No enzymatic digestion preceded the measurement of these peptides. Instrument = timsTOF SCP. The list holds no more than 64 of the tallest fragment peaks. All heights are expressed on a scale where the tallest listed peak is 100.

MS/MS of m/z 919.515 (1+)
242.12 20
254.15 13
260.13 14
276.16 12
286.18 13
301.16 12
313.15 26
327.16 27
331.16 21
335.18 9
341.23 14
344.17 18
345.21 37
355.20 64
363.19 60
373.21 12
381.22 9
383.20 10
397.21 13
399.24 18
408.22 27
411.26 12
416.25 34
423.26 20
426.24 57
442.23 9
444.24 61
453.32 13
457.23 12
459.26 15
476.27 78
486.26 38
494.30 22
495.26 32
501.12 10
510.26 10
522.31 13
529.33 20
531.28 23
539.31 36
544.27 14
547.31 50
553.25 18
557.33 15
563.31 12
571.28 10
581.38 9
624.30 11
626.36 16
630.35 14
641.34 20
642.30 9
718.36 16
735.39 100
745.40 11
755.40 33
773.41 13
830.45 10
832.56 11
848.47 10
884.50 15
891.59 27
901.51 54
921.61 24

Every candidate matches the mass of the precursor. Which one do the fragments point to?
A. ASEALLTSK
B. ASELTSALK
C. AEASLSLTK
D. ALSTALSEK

Pick D, ALSTALSEK.

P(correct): 99%
Marked peaks:
  242.12 STA-18 internal
  260.13 STA internal
  276.16 y2
  286.18 TAL internal
  355.20 b4-18
  363.19 y3
  373.21 b4
  416.25 a5
  426.24 b5-18
  444.24 b5
  476.27 y4
  539.31 b6-18
  547.31 y5
  557.33 b6
  626.36 b7-18
  630.35 y6-18
  718.36 y7-17
  735.39 y7
  745.40 a8
  755.40 b8-18
  773.41 b8
  830.45 y8-18
  848.47 y8
  901.51 parent-18